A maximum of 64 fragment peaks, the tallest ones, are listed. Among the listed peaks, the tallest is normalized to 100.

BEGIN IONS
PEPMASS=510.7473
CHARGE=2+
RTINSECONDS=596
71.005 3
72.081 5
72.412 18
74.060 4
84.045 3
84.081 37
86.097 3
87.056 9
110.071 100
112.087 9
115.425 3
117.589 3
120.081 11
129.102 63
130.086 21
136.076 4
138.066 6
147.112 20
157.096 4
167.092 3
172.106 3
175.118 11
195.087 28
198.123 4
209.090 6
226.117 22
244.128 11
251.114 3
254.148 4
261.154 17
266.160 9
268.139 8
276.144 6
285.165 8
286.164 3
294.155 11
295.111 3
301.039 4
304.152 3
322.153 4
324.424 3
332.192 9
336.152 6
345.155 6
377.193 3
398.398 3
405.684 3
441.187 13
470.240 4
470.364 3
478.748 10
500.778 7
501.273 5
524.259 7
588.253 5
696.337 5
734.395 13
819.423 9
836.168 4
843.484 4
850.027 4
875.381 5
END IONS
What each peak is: y1 +K = 147.112 | y2 +N = 261.154 | y3 +A = 332.192 | b2 +HG = 195.087 | b3 +V = 294.155 | b4 +M(ox) = 441.187 | b5 +F = 588.253 | b6++ +T = 345.155 | y1-H2O = 129.102 | y1-NH3 = 130.086 | y2-NH3 = 244.128 | b3-H2O = 276.144 | b4-CH4SO = 377.193 | b5-CH4SO = 524.259 | b6-H2O++ = 336.152 | b7-CH4SO = 696.337 | a2 = 167.092 | a3 = 266.160 | prec-CH4SO++ = 478.748 | int(GV) = 157.096 | int(M(ox)F) = 295.111 | imm. V = 72.081 | imm. T = 74.060 | imm. K-NH3 = 84.081 | imm. N = 87.056 | imm. H = 110.071 | imm. F = 120.081
Candidate peptides: {"HGVM(ox)FTANK": 0.99}
Modifications: oxidation on M4; Theoretical neutral mass: 1019.4859 Da; Precursor error: -5.7 ppm; Explained intensity: 68%; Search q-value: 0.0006; Protein match: Putative octaheme cytochrome c (NITMOv2_1281, A0A0K2GA08); Residues: 249-257; Precursor neutral mass: 1019.480 Da; Order not shown by the fragments: H1-G2

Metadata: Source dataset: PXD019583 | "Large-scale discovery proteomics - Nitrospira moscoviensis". The sample was prepared from Nitrospira moscoviensis. Cleavage enzyme: trypsin. MS/MS acquired on Q Exactive.